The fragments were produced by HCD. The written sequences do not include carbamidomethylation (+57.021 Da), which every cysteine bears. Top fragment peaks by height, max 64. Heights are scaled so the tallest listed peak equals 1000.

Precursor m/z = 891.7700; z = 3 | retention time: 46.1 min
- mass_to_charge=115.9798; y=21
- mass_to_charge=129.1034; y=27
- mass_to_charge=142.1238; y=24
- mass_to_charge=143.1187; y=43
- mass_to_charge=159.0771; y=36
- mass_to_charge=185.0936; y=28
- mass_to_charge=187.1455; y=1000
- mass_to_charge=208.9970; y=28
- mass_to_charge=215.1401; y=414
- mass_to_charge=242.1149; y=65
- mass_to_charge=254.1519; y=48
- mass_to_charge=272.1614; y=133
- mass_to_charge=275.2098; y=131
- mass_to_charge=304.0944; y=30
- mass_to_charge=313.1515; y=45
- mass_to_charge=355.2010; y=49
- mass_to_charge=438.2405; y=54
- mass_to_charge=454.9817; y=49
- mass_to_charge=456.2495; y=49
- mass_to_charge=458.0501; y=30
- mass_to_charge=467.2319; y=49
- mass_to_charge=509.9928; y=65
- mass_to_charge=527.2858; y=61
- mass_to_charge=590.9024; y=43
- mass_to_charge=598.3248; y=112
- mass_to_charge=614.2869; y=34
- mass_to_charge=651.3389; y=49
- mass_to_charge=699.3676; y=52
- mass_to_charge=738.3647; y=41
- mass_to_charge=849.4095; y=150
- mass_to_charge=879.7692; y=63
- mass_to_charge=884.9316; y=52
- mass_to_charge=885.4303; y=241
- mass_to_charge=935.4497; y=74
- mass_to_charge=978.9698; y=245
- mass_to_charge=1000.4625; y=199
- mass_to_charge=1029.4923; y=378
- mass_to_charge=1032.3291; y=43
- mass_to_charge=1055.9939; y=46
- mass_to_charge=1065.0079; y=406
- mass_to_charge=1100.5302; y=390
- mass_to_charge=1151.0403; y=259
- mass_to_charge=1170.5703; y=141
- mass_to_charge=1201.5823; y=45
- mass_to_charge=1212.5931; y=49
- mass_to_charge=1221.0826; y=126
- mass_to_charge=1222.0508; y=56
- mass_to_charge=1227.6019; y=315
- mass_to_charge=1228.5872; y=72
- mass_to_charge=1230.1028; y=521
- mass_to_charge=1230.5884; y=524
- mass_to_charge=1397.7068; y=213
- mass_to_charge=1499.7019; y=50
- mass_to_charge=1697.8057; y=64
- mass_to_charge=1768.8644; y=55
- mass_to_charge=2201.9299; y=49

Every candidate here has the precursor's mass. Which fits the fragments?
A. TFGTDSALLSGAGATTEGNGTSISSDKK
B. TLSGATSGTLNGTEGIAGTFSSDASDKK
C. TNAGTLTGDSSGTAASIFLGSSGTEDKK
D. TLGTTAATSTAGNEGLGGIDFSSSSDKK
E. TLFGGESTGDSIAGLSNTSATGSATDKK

Answer D: TLGTTAATSTAGNEGLGGIDFSSSSDKK.

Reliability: 99%
Labelled peaks: 129.1034 -> y1-H2O; 159.0771 -> GT internal; 187.1455 -> a2; 215.1401 -> b2; 254.1519 -> b3-H2O; 272.1614 -> b3; 275.2098 -> y2; 355.2010 -> b4-H2O; 456.2495 -> b5-H2O; 527.2858 -> b6-H2O; 598.3248 -> b7-H2O; 651.3389 -> y6; 699.3676 -> b8-H2O; 738.3647 -> y7; 849.4095 -> y17++; 884.9316 -> y18++; 885.4303 -> y8; 935.4497 -> y19++; 978.9698 -> y20++; 1000.4625 -> y9; 1029.4923 -> y21++; 1055.9939 -> y22-H2O++; 1065.0079 -> y22++; 1100.5302 -> y23++; 1151.0403 -> y24++; 1170.5703 -> y11; 1201.5823 -> y25++; 1221.0826 -> y26-H2O++; 1227.6019 -> y12; 1230.1028 -> y26++; 1397.7068 -> y14; 1697.8057 -> y17; 1768.8644 -> y18